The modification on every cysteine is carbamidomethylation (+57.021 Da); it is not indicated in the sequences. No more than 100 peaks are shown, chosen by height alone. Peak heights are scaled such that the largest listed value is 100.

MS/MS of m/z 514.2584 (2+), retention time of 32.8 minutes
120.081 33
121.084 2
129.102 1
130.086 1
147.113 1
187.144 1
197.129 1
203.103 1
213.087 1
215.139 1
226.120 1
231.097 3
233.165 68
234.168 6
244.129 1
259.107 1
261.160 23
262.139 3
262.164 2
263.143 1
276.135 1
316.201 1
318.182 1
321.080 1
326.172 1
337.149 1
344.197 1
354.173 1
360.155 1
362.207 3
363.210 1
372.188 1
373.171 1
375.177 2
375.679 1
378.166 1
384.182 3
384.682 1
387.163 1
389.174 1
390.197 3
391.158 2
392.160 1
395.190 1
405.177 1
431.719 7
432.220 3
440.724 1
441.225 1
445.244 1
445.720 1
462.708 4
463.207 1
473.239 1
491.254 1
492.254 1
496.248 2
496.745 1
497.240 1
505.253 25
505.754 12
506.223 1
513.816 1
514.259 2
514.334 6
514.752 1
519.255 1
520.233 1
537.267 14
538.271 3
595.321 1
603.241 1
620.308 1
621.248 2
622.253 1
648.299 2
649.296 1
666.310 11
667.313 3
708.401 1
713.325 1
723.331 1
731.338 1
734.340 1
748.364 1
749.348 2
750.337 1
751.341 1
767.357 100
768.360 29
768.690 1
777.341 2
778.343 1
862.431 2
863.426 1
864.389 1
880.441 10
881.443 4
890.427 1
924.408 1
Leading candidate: FLTEFQDK, probability 99%
PTMs: none; Elemental formula: C48H70N10O15; Precursor mass error: +0.0 ppm; Explained intensity: 93%; Neutral mass: 1026.502 Da; Order not fixed by the main ion series: none
Matched peaks:
| m/z | ion |
|---|---|
| 147.113 | y1 |
| 262.139 | y2 |
| 390.197 | y3 |
| 537.267 | y4 |
| 666.310 | y5 |
| 767.357 | y6 |
| 384.182 | y6^2 |
| 880.441 | y7 |
| 440.724 | y7^2 |
| 261.160 | b2 |
| 362.207 | b3 |
| 491.254 | b4 |
| 129.102 | y1-H2O |
| 130.086 | y1-NH3 |
| 244.129 | y2-H2O |
| 372.188 | y3-H2O |
| 373.171 | y3-NH3 |
| 519.255 | y4-H2O |
| 648.299 | y5-H2O |
| 750.337 | y6-NH3 |
| 375.177 | y6-H2O^2 |
| 862.431 | y7-H2O |
| 431.719 | y7-H2O^2 |
| 344.197 | b3-H2O |
| 473.239 | b4-H2O |
| 620.308 | b5-H2O |
| 748.364 | b6-H2O |
| 749.348 | b6-NH3 |
| 233.165 | a2 |
| 505.253 | precursor-H2O^2 |
| 514.259 | precursor^2 |
| 187.144 | LT-CO internal |
| 197.129 | LT-H2O internal |
| 203.103 | TE-CO internal |
| 213.087 | TE-H2O internal |
| 215.139 | LT internal |
| 231.097 | TE internal |
| 276.135 | FQ internal |
| 360.155 | TEF-H2O internal |
| 378.166 | TEF internal |
| 387.163 | EFQ-H2O internal |
| 391.158 | FQD internal |
| 405.177 | EFQ internal |
| 506.223 | TEFQ internal |
| 120.081 | F immonium |
| 121.084 | F immonium iso1 |
| 234.168 | a2 iso1 |
| 262.164 | b2 iso1 |
| 263.143 | y2 iso1 |
| 363.210 | b3 iso1 |
| 375.679 | y6-H2O^2 iso1 |
| 384.682 | y6^2 iso1 |
| 392.160 | FQD internal iso1 |
| 432.220 | y7-H2O^2 iso1 |
| 441.225 | y7^2 iso1 |
| 492.254 | b4 iso1 |
| 505.754 | precursor-H2O^2 iso1 |
| 538.271 | y4 iso1 |
| 667.313 | y5 iso1 |
| 751.341 | y6-NH3 iso1 |
| 768.360 | y6 iso1 |
| 881.443 | y7 iso1 |

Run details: The data were collected using HCD fragmentation. The peptides are synthetic standards.